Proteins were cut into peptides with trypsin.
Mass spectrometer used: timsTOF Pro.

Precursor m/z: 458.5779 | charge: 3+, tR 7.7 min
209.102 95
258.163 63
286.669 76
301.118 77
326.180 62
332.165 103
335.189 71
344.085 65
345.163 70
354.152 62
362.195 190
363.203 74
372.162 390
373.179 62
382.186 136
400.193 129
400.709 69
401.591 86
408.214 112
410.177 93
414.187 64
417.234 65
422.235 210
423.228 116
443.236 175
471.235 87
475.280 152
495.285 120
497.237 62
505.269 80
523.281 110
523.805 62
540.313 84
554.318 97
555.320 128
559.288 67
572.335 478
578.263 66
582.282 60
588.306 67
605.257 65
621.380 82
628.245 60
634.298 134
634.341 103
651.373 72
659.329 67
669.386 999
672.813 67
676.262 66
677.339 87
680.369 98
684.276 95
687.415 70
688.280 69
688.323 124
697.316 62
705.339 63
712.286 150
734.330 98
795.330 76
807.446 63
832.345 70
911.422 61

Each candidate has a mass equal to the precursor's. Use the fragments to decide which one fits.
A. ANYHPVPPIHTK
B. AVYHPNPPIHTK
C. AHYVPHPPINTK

AHYVPHPPINTK, labeled C. Matched b and y ion counts: 0 for A, 1 for B and 8 for C.

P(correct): 99%
Annotated peaks: 669.386 (y6), 572.335 (y5), 372.162 (b3), 422.235 (int(PPIN)), 362.195 (y3), 443.236 (a4), 475.280 (y4), 400.193 (int(HYV)), 523.281 (int(PPINT)), 554.318 (y5-H2O), 209.102 (b2), 471.235 (b4), 286.669 (y5++), 651.373 (y6-H2O), 705.339 (b6), 354.152 (b3-H2O)